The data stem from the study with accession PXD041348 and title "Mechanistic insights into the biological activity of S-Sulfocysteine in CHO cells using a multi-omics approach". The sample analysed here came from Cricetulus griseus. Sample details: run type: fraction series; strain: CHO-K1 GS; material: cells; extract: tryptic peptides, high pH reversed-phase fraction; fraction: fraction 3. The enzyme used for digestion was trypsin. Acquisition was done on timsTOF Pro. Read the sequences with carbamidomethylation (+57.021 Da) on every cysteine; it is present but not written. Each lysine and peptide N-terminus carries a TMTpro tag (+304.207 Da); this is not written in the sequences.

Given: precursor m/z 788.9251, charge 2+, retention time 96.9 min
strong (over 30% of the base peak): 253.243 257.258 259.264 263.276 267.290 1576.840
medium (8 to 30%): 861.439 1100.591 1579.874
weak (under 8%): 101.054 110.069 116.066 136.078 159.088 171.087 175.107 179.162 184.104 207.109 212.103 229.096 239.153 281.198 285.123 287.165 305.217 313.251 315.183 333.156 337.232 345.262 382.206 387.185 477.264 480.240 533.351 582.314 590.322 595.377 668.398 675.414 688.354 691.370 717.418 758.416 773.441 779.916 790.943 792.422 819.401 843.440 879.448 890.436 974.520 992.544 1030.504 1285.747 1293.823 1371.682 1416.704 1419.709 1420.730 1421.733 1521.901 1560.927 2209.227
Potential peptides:
1) GDPNMASAVAAIR (0.90)
Elemental formula: C60[13C]7H114N18[15N]2O21S; Precursor error: -0.5 ppm; Share of listed intensity explained: 26%; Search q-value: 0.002; Protein's organism: Cricetulus griseus; Precursor neutral mass: 1575.836 Da
Peak labels:
305.217 cleaved tag
477.264 b2+
688.354 b4+
779.916 parent-H2O++
819.401 b5+
890.436 b6+
1030.504 b8-H2O+
1100.591 y11+
1576.840 parent+